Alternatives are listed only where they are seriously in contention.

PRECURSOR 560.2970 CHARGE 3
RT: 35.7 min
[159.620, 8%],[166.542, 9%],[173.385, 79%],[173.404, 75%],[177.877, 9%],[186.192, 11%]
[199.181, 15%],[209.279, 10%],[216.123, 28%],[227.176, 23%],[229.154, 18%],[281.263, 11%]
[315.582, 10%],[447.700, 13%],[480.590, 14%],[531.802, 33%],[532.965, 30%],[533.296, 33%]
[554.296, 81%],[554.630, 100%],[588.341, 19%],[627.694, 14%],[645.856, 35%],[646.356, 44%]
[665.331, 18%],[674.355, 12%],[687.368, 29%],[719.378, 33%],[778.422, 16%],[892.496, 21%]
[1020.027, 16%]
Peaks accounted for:
531.802,y8(2+)
588.341,y9(2+) +L
645.856,y10(2+) +D
719.378,y11(2+) +M(+15.99)
687.368,y11-64(2+)
554.296,precursor-18(3+)
554.630,precursor-17(3+)
646.356,y10(2+) M+1
Possible identities: {"QIM(+15.99)DLYVC(+57.02)LRPVR": "90%"}
Formula: C73H123N21O20S2
Mass error: -0.2 ppm
Intensity explained: 43%
Cleavages seen: 4 of 12
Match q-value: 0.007

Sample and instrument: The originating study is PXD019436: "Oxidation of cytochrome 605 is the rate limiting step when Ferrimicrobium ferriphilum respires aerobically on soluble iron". Organism: Ferrimicrobium acidiphilum DSM 19497. Recorded for this sample: run type: fraction series; strain: DSM 19497; material: cells; fraction: basic reverse phase fraction 03. The proteins underwent trypsin digestion. Data were collected with HCD fragmentation on Orbitrap Fusion.